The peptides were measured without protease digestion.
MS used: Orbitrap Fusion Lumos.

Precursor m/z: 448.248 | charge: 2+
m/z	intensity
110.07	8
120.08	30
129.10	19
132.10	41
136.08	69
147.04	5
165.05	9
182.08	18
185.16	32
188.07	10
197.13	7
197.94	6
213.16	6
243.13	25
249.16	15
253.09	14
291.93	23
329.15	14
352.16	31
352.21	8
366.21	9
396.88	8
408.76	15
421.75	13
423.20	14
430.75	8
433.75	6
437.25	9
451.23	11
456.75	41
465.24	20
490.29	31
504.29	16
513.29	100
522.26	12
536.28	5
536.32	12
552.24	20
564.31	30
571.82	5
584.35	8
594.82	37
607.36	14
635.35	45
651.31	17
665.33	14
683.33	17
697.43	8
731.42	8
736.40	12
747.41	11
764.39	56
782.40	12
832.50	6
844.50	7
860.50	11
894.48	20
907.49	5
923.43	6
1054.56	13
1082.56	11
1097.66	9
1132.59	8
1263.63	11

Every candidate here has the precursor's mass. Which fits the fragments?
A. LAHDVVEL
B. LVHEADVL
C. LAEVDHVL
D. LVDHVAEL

D.

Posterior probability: 99%
Matched peaks:
* 110.07 = imm(H)
* 132.10 = y1
* 185.16 = a2
* 213.16 = b2
* 243.13 = y2-H2O
* 352.16 = internal VDH
* 423.20 = internal DHVA
* 437.25 = a4
* 451.23 = internal VDHV
* 465.24 = b4
* 536.32 = a5
* 564.31 = b5
* 607.36 = a6
* 635.35 = b6
* 665.33 = y6-H2O
* 683.33 = y6
* 736.40 = a7
* 764.39 = b7
* 782.40 = y7